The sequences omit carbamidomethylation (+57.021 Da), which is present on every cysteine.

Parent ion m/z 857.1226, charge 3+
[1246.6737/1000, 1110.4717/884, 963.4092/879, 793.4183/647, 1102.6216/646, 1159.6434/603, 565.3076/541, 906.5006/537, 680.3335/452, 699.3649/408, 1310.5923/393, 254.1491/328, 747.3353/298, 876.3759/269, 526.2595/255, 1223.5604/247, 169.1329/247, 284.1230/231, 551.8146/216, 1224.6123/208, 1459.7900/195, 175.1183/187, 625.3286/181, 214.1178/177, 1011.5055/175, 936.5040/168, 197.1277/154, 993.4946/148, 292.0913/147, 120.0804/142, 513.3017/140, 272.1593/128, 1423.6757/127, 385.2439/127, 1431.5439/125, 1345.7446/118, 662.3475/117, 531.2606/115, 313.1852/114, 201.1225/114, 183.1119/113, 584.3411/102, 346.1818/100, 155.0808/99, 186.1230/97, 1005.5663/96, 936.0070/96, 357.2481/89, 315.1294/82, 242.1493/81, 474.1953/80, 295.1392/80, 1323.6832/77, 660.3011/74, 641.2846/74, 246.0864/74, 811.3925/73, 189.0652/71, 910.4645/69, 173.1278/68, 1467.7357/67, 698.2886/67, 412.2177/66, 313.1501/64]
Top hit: LSALQADPGGTVNVSGPVLLDGGLYR
Assignment confidence: 0.99
Molecular formula: C113H185N31O37 | Theoretical neutral mass: 2568.3548 Da | Precursor mass error: -3.4 ppm | Source protein: Peptidase (NVIE_000010, A0A060HLW8) | Measured neutral mass: 2568.346 Da | Peptide ends: one end was not made by the enzyme
Peak identities: internal PG 155.0808, internal PV-28 169.1329, a2 173.1278, y1 175.1183, b2-18 183.1119, internal VN-28 186.1230, internal PV 197.1277, b2 201.1225, internal VN 214.1178, internal LQ 242.1493, b3-18 254.1491, b3 272.1593, internal ADP 284.1230, internal PGGT 313.1501, internal ALQ 313.1852, internal QAD 315.1294, a4 357.2481, b4 385.2439, internal PGGTV 412.2177, b5 513.3017, internal PGGTVN 526.2595, y10(2+) 551.8146, y5 565.3076, b6 584.3411, y6 680.3335, b7 699.3649, y7 793.4183, y8 906.5006, b10 910.4645, y19(2+) 936.0070, y19(2+) isotope 936.5040, b11-18 993.4946, y9 1005.5663, b11 1011.5055, y10 1102.6216, y11 1159.6434, b13 1224.6123, y12 1246.6737, b14 1323.6832, y13 1345.7446, y14 1459.7900, b16 1467.7357

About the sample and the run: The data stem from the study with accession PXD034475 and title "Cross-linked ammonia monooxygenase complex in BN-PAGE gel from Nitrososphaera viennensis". The sample originates from Nitrososphaera viennensis EN76. Recorded for this sample: strain: EN76; material: membrane protein complex (ammonia monooxygenase band); treatment: DSSO cross-linking; medium: freshwater medium with ammonium chloride and pyruvate, continuous culture; extract: DDM membrane extract, BN-PAGE band 7. Peptides were generated by digestion with trypsin. Which instrument and fragmentation? Q Exactive HF and HCD.